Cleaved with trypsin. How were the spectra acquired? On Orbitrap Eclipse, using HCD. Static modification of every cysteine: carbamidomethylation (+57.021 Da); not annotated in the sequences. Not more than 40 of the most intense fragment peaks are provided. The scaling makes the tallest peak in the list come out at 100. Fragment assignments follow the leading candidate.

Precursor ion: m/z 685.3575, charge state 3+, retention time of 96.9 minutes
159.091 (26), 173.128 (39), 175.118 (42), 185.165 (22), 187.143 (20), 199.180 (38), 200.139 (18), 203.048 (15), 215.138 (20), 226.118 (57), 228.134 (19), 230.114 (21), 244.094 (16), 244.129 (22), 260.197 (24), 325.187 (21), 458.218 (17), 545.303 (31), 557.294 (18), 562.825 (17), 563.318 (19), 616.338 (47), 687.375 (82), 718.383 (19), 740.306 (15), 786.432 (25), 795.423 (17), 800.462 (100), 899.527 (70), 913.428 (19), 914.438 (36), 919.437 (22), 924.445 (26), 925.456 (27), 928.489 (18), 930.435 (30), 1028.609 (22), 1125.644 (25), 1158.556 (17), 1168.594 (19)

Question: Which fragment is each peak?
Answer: 175.118: y(1) +R, 545.303: y(4) +LQE, 616.338: y(5) +A, 687.375: y(6) +A, 800.462: y(7) +L, 899.527: y(8) +V, 562.825: y(10)^2+ +PQ, 215.138: b(2) +LT, 458.218: b(4) +DQ, 557.294: b(5) +V, 930.435: b(8) +MQN, 187.143: a(2), 200.139: int QV-28, 226.118: int PQ, 228.134: int QV, 244.094: int DQ, 325.187: int PQV

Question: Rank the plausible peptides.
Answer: {"LTDQVMQNPQVLAALQER": 0.99}

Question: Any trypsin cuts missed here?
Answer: None present.

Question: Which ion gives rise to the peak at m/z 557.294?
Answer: The annotation at m/z 557.294 is b(5), which stands for the first 5 residues (LTDQV), charge 1+.

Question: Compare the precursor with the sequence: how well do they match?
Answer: The expected m/z is 685.3615, making the error -5.8 ppm.